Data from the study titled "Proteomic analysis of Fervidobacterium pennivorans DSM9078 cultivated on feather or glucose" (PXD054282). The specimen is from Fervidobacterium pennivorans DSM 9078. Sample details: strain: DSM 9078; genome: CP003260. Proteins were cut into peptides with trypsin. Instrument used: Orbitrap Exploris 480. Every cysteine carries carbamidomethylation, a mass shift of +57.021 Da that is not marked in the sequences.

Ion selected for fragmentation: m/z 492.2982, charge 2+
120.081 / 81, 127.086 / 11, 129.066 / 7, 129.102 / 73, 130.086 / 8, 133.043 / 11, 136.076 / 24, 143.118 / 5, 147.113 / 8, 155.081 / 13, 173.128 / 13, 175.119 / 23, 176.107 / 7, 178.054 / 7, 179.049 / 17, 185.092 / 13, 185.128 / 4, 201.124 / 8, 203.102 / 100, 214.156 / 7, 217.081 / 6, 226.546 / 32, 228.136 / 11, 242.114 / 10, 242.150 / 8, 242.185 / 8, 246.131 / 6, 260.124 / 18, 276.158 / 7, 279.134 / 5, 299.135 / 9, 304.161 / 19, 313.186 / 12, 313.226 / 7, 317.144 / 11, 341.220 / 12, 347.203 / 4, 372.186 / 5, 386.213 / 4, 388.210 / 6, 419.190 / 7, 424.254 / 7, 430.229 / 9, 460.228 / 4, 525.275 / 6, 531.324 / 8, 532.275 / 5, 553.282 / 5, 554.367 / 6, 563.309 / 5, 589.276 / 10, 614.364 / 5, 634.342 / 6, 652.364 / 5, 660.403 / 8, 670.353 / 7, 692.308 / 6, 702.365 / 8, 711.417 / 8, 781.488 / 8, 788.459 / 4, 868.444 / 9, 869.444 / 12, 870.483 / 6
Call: IKAIQIGGPS, probability 99%
Modified residues: none
Molecular formula: C44H78N12O13
Calculated monoisotopic mass: 982.5811 Da
Precursor error: +0.7 ppm
Explained intensity: 28%
Cleavages seen: 6 of 9
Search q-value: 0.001
Residues the ladder does not order: I1-K2, I4-Q5, P9-S10
Ion assignments: y2-18 = 185.092; y2 = 203.102; internal IGG = 228.136; y3-18 = 242.114; b2 = 242.185; y3 = 260.124; y4-18 = 299.135; internal AIQ = 313.186; b3 = 313.226; y4 = 317.144; y5 = 430.229; b5 = 554.367; b8 = 781.488